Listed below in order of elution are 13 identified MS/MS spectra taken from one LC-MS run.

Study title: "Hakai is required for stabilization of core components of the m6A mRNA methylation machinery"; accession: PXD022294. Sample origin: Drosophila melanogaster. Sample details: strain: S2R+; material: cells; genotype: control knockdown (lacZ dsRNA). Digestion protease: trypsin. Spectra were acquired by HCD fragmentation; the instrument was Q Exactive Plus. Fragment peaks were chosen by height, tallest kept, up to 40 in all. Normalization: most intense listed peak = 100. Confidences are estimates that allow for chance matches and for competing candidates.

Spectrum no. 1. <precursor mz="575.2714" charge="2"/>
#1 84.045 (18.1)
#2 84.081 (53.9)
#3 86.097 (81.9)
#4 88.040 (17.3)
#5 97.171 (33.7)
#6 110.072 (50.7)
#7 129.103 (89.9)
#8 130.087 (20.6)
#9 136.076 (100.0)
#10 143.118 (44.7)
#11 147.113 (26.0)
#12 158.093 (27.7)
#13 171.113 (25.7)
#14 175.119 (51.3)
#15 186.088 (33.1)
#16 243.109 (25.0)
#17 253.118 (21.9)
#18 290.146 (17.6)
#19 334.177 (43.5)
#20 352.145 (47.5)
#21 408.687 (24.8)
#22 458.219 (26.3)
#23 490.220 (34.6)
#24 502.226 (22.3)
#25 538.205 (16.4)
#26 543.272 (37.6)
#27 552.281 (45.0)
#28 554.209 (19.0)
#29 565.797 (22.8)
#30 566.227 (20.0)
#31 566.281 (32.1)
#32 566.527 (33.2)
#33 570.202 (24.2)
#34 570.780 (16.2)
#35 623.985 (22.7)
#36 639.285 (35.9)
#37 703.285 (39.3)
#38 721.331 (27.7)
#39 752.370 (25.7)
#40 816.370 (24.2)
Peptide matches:
1) GLYIHM[+15.9949]EDR, probability 99%
Precursor mass error: -0.2 ppm; Share of listed intensity explained: 59%
Peak labels: 84.045 [imm E-H2O], 86.097 [imm L/I], 88.040 [imm D], 110.072 [imm H], 136.076 [imm Y], 143.118 [a2], 158.093 [y1-NH3], 171.113 [b2], 175.119 [y1], 290.146 [y2], 334.177 [b3], 352.145 [y5++], 408.687 [y6++], 458.219 [y7-CH4SO++], 490.220 [y7++], 502.226 [y4-CH4SO], 543.272 [parent-CH4SO++], 566.227 [y4], 639.285 [y5-CH4SO], 703.285 [y5], 752.370 [y6-CH4SO], 816.370 [y6]

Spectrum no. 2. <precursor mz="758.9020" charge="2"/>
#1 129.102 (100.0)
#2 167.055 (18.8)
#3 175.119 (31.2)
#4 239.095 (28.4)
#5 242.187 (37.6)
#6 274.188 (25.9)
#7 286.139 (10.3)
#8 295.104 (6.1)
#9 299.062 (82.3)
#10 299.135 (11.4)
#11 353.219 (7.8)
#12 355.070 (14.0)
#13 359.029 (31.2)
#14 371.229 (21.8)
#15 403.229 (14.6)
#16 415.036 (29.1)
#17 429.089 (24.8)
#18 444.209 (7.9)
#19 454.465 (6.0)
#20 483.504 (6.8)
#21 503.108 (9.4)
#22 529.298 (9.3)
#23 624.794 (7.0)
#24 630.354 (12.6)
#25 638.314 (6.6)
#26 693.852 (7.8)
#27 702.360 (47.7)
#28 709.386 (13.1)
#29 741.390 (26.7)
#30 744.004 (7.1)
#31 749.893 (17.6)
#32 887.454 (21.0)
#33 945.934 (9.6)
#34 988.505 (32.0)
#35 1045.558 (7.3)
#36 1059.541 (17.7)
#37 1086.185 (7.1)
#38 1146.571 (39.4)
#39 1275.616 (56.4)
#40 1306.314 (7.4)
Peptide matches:
1) LKESATQENIEVR, probability 99%
Precursor mass error: +0.1 ppm; Share of listed intensity explained: 45%
Peak labels: 175.119 [y1], 242.187 [b2], 274.188 [y2], 353.219 [b3-H2O], 371.229 [b3], 403.229 [y3], 529.298 [b5], 638.314 [y11++], 693.852 [y12-NH3++], 702.360 [y12++], 749.893 [parent-H2O++], 887.454 [b8], 988.505 [y8], 1059.541 [y9], 1146.571 [y10], 1275.616 [y11]

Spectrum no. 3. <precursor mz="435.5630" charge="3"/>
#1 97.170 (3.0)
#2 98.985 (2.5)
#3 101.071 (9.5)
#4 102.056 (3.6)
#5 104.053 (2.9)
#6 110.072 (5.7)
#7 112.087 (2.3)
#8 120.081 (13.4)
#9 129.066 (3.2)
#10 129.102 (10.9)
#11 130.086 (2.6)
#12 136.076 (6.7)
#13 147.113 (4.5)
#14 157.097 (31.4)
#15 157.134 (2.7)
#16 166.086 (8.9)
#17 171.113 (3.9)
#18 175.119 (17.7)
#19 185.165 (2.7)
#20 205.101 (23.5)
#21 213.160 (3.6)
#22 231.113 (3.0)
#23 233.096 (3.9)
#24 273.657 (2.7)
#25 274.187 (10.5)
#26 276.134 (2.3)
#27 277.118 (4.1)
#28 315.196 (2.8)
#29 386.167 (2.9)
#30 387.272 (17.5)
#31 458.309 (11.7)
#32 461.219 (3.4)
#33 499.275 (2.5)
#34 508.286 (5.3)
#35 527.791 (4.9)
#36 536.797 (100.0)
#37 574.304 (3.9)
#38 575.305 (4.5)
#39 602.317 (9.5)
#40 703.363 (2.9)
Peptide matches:
1) TMGGSLELAGGRR, probability 90%
Precursor mass error: +0.4 ppm; Share of listed intensity explained: 53%
Peak labels: 101.071 [internal AG-CO], 102.056 [imm E], 104.053 [imm M], 112.087 [imm R-NH3], 129.066 [internal AG], 175.119 [y1], 205.101 [a2], 233.096 [b2], 315.196 [y6++], 499.275 [y5-NH3], 508.286 [y10++], 527.791 [y11-H2O++], 536.797 [y11++], 602.317 [y12++]

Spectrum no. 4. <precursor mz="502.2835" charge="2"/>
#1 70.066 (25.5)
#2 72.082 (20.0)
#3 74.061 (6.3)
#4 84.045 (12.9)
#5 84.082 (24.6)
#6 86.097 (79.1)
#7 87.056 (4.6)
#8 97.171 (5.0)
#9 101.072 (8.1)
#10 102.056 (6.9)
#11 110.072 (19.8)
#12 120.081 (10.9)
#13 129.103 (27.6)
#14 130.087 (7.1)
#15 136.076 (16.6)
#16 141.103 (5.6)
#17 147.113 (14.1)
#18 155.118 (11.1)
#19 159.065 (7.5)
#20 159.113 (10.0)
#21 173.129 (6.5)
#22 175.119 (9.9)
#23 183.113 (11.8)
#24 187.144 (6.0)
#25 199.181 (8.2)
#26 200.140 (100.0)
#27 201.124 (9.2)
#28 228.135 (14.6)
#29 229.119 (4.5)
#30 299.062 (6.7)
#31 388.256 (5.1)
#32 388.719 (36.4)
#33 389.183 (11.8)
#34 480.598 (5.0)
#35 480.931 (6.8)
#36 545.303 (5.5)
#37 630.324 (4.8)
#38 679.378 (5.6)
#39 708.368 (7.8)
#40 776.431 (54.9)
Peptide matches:
1) NIPYQLQK, probability 95%
Precursor mass error: +2.6 ppm; Share of listed intensity explained: 70%
Peak labels: 70.066 [imm P], 84.045 [imm Q-NH3], 84.082 [imm K-NH3], 86.097 [imm L/I], 87.056 [a1], 101.072 [imm Q], 129.103 [y1-H2O], 130.087 [y1-NH3], 136.076 [imm Y], 147.113 [y1], 200.140 [a2], 228.135 [b2], 388.256 [y3], 388.719 [y6++], 389.183 [internal PYQ], 630.324 [internal PYQLQ], 679.378 [y5], 776.431 [y6]

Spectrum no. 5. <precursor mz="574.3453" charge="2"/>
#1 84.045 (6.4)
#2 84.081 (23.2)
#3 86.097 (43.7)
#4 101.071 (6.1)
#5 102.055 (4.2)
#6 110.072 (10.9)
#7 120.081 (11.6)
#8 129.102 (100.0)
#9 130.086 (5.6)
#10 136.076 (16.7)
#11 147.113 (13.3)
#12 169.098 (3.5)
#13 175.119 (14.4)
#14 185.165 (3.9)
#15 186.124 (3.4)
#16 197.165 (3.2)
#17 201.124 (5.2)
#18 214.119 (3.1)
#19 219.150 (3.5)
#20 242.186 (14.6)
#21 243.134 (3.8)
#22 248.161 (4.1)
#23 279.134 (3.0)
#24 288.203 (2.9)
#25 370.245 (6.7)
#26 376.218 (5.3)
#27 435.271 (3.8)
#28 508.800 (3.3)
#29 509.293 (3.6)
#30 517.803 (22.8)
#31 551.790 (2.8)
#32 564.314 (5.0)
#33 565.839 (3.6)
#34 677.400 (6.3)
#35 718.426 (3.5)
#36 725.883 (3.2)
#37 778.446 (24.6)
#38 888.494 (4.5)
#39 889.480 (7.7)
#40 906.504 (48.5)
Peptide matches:
1) IKQTLEFIR, probability 99%
Precursor mass error: -0.0 ppm; Share of listed intensity explained: 58%
Peak labels: 84.045 [imm E-H2O], 84.081 [imm K-NH3], 86.097 [imm L/I], 101.071 [imm Q], 102.055 [imm E], 120.081 [imm F], 175.119 [y1], 242.186 [b2], 243.134 [internal LE], 288.203 [y2], 370.245 [b3], 435.271 [y3], 508.800 [y8-H2O++], 509.293 [y8-NH3++], 517.803 [y8++], 564.314 [y4], 677.400 [y5], 778.446 [y6], 888.494 [y7-H2O], 889.480 [y7-NH3], 906.504 [y7]

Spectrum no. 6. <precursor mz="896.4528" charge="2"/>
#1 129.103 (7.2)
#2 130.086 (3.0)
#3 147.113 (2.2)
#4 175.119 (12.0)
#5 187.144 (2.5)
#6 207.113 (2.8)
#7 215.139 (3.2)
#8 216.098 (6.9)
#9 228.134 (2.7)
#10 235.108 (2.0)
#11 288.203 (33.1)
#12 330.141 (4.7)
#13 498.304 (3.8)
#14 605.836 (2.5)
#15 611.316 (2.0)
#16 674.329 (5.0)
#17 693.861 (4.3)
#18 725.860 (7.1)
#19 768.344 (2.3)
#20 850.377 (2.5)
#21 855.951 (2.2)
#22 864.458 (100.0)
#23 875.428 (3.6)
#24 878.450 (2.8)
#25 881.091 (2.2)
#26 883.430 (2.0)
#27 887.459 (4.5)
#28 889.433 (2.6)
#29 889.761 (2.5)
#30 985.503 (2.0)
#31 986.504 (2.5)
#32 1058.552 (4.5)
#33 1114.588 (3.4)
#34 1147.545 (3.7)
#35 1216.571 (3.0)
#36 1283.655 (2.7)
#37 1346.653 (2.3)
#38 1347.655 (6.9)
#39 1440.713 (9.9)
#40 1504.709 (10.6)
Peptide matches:
1) ILDRFPTAAEQM[+15.9949]DIR, probability 90%
Precursor mass error: -4.2 ppm; Share of listed intensity explained: 67%
Peak labels: 175.119 [y1], 288.203 [y2], 498.304 [b4], 693.861 [y12-CH4SO++], 725.860 [y12++], 864.458 [parent-CH4SO++], 887.459 [parent-H2O++], 1114.588 [b10], 1147.545 [y10], 1440.713 [b13-CH4SO], 1504.709 [b13]

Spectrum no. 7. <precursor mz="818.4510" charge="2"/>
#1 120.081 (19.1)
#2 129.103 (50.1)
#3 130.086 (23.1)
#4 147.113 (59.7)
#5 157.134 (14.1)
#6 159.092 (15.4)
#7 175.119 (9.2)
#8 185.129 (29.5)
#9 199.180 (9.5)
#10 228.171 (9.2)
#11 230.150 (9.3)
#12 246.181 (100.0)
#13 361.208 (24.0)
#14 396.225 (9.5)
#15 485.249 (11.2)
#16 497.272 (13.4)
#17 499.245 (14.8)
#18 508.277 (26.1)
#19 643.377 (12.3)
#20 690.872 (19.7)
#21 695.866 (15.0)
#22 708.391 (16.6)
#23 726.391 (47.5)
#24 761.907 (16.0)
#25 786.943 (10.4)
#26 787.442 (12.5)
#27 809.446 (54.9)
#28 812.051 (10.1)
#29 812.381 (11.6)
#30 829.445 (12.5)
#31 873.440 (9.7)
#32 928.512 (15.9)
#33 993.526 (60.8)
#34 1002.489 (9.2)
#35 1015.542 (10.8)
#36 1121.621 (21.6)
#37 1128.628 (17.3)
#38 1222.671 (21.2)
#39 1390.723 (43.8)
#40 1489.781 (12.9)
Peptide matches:
1) LAAGTTKGEVSIFDVK, probability 99%
Precursor mass error: -0.3 ppm; Share of listed intensity explained: 86%
Peak labels: 120.081 [imm F], 129.103 [y1-H2O], 130.086 [y1-NH3], 147.113 [y1], 157.134 [a2], 185.129 [b2], 228.171 [a3], 230.150 [internal TK], 246.181 [y2], 361.208 [y3], 396.225 [b5-H2O], 497.272 [y9++], 508.277 [y4], 643.377 [b7], 690.872 [y13++], 695.866 [b14++], 708.391 [y6], 726.391 [y14++], 761.907 [y15++], 809.446 [parent-H2O++], 829.445 [b9], 928.512 [b10], 993.526 [y9], 1015.542 [b11], 1121.621 [y10], 1128.628 [b12], 1222.671 [y11], 1390.723 [b14], 1489.781 [b15]

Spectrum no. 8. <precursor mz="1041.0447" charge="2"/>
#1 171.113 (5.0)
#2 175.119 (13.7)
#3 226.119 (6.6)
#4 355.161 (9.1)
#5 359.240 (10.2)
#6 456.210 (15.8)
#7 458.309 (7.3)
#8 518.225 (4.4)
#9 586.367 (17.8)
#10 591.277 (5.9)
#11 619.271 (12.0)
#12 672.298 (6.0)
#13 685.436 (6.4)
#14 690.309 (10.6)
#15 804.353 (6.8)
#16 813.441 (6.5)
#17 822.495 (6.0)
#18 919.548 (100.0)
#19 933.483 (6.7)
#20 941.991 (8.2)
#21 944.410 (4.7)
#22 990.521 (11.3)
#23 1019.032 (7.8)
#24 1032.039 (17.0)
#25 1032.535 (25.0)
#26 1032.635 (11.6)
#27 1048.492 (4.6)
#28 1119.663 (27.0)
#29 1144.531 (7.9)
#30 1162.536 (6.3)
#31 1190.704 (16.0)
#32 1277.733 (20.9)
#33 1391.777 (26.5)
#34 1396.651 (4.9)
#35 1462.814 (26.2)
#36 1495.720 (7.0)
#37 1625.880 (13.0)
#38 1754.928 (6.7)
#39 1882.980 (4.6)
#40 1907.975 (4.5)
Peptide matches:
1) TPQEYANSASLPHVQVALR, probability 99%
Precursor mass error: +2.3 ppm; Share of listed intensity explained: 97%
Peak labels: 171.113 [a2], 175.119 [y1], 226.119 [internal PQ], 355.161 [internal PQE], 359.240 [y3], 456.210 [b4], 458.309 [y4], 518.225 [internal PQEY], 586.367 [y5], 591.277 [a5], 619.271 [b5], 672.298 [b6-H2O], 685.436 [y6], 690.309 [b6], 804.353 [b7], 813.441 [y15++], 822.495 [y7], 919.548 [y8], 933.483 [y17-NH3++], 941.991 [y17++], 944.410 [b9-H2O], 990.521 [y18++], 1032.039 [parent-H2O++], 1032.535 [parent-NH3++], 1032.635 [y9], 1119.663 [y10], 1144.531 [b11-H2O], 1162.536 [b11], 1190.704 [y11], 1277.733 [y12], 1391.777 [y13], 1396.651 [b13], 1462.814 [y14], 1495.720 [b14], 1625.880 [y15], 1754.928 [y16], 1882.980 [y17]

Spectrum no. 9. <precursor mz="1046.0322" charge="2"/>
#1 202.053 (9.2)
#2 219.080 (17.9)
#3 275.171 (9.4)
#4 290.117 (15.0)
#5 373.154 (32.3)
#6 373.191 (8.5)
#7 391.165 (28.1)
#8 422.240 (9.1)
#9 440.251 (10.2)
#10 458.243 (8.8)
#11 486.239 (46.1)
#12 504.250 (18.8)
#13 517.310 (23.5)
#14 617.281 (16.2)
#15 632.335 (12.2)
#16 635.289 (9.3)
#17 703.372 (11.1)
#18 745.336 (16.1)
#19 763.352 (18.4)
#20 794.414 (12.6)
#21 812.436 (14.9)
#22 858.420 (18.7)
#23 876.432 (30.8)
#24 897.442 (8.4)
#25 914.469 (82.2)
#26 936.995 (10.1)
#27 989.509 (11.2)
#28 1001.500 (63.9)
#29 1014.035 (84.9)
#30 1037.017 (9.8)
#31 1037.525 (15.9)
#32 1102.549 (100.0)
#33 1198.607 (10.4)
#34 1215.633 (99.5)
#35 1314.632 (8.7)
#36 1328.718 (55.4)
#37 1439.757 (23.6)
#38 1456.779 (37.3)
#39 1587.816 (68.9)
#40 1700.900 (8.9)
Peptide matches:
1) AM[+15.9949]ATIMQIITSPNADNKQK, probability 99%
Precursor mass error: -0.1 ppm; Share of listed intensity explained: 96%
Peak labels: 219.080 [b2], 275.171 [y2], 290.117 [b3], 373.154 [b4-H2O], 373.191 [internal IMQ], 391.165 [b4], 440.251 [b5-CH4SO], 486.239 [b5-H2O], 504.250 [b5], 517.310 [y4], 617.281 [b6-H2O], 632.335 [y5], 635.289 [b6], 703.372 [y6], 745.336 [b7-H2O], 763.352 [b7], 794.414 [y14++], 812.436 [b8-CH4SO], 858.420 [b8-H2O], 876.432 [b8], 897.442 [y8-NH3], 914.469 [y8], 936.995 [y17++], 989.509 [b9], 1001.500 [y9], 1014.035 [parent-CH4SO++], 1037.525 [parent-NH3++], 1102.549 [y10], 1198.607 [y11-NH3], 1215.633 [y11], 1328.718 [y12], 1439.757 [y13-NH3], 1456.779 [y13], 1587.816 [y14], 1700.900 [y15]

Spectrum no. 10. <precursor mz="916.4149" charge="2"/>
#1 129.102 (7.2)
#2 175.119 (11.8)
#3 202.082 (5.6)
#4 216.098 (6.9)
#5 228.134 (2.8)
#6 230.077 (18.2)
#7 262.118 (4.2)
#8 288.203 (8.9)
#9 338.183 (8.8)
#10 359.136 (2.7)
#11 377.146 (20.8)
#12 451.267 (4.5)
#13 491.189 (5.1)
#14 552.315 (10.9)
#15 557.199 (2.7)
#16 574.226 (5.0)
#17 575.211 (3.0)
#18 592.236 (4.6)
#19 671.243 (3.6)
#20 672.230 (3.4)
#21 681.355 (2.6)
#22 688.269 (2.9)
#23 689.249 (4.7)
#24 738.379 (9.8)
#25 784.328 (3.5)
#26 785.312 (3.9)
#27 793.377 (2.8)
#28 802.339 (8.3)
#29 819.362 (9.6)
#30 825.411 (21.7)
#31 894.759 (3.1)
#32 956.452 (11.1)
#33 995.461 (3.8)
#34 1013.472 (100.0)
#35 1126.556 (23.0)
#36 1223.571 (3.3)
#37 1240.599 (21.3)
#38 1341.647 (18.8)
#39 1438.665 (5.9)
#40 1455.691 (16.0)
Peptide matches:
1) NDFNTNIGMSGETIYR, probability 99%
Precursor mass error: -3.0 ppm; Share of listed intensity explained: 91%
Peak labels: 175.119 [y1], 202.082 [a2], 216.098 [internal NT], 228.134 [internal NI], 230.077 [b2], 262.118 [internal FN], 338.183 [y2], 359.136 [b3-H2O], 377.146 [b3], 451.267 [y3], 491.189 [b4], 552.315 [y4], 574.226 [b5-H2O], 575.211 [b5-NH3], 592.236 [b5], 681.355 [y5], 688.269 [b6-H2O], 689.249 [b6-NH3], 738.379 [y6], 793.377 [y14-NH3++], 802.339 [b7-NH3], 819.362 [b7], 825.411 [y7], 956.452 [y8], 995.461 [y9-H2O], 1013.472 [y9], 1126.556 [y10], 1223.571 [y11-NH3], 1240.599 [y11], 1341.647 [y12], 1438.665 [y13-NH3], 1455.691 [y13]

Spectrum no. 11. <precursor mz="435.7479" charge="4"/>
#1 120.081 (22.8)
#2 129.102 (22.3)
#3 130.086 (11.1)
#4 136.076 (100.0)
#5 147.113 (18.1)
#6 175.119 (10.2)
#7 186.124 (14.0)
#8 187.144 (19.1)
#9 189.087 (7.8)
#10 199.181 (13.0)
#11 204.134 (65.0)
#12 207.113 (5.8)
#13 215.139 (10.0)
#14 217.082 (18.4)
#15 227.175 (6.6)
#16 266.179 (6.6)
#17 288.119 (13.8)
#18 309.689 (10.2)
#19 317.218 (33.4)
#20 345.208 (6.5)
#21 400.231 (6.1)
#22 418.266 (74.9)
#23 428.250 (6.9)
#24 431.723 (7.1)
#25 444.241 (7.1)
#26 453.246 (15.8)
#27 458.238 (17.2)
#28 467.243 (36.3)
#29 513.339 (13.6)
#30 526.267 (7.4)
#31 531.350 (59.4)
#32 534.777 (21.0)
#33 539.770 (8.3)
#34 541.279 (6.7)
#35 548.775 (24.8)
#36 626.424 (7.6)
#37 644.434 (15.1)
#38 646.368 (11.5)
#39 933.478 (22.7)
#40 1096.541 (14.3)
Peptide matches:
1) RKDFVSEAYLLTLGK, probability 99%
Precursor mass error: +0.4 ppm; Share of listed intensity explained: 88%
Peak labels: 120.081 [imm F], 129.102 [y1-H2O], 130.086 [y1-NH3], 136.076 [imm Y], 147.113 [y1], 186.124 [y2-H2O], 187.144 [internal LT-CO], 189.087 [internal SE-CO], 199.181 [internal LL-CO], 204.134 [y2], 215.139 [internal LT], 217.082 [internal SE], 227.175 [internal LL], 266.179 [y5++], 288.119 [internal SEA], 317.218 [y3], 400.231 [b3], 418.266 [y4], 431.723 [b7++], 458.238 [b8-H2O++], 467.243 [b8++], 513.339 [y5-H2O], 531.350 [y5], 539.770 [b9-H2O++], 548.775 [b9++], 626.424 [y6-H2O], 644.434 [y6], 646.368 [b5], 933.478 [b8], 1096.541 [b9]

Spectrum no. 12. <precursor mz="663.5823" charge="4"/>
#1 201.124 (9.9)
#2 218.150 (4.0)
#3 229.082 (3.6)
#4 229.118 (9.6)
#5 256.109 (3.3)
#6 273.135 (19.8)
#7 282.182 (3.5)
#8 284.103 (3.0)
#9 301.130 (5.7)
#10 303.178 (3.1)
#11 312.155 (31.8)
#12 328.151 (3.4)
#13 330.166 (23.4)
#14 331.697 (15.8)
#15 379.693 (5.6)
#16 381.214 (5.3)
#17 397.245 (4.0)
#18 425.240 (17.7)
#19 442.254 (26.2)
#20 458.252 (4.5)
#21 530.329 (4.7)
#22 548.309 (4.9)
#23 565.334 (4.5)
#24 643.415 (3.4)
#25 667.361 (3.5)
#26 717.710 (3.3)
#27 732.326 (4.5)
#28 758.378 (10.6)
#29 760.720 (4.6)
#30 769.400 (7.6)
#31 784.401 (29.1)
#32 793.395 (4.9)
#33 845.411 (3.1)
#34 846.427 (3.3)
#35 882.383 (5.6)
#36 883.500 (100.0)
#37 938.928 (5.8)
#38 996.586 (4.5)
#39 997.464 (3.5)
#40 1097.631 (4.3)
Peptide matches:
1) NWAENDYKNDRELDLIPALYAK, probability 90%
Precursor mass error: -1.0 ppm; Share of listed intensity explained: 31%
Peak labels: 201.124 [y2-NH3], 218.150 [y2], 273.135 [a2], 282.182 [internal IPA], 284.103 [b2-NH3], 301.130 [b2], 331.697 [y6++], 381.214 [y3], 548.309 [y5-NH3], 565.334 [y5], 717.710 [y18+++], 760.720 [y19+++], 784.401 [y20+++], 846.427 [y21+++], 882.383 [b14++], 938.928 [b15++]
Probably mixed in: DLTIPQLIEQR [z=2] - 229.118 [b2], 303.178 [y2], 330.166 [b3], 883.500 [y7], 996.586 [y8], 1097.631 [y9]

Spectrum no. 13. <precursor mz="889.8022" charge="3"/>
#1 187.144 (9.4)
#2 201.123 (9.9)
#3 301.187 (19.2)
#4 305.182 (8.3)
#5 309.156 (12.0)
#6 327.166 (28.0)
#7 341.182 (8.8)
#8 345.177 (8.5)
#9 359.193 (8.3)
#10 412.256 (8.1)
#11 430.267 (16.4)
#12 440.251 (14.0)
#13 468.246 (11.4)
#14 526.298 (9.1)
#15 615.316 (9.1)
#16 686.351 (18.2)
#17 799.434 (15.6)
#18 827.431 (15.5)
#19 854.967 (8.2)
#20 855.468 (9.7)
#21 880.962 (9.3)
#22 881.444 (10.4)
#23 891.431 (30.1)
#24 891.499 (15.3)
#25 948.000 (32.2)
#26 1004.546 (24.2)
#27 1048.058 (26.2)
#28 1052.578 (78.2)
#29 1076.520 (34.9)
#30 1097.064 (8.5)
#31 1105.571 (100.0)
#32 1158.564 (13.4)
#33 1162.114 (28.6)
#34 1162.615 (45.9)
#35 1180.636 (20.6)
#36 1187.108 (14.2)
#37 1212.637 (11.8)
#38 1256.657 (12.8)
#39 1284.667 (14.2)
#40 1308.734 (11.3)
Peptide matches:
1) VGSTIDSIDASEALKQPGVIAFYSAK, probability 99%
Precursor mass error: +1.7 ppm; Share of listed intensity explained: 70%
Peak labels: 201.123 [y2-NH3], 305.182 [y3], 327.166 [b4-H2O], 345.177 [b4], 359.193 [internal GSTI], 440.251 [b5-H2O], 468.246 [y4], 615.316 [y5], 686.351 [y6], 799.434 [y7], 854.967 [y16++], 855.468 [y16++ iso1], 948.000 [y18++], 1004.546 [y19++], 1048.058 [y20++], 1052.578 [y10], 1097.064 [y21-NH3++], 1105.571 [y21++], 1162.114 [y22++], 1162.615 [y22++ iso1], 1180.636 [y11], 1212.637 [y23++], 1284.667 [y25++], 1308.734 [y12]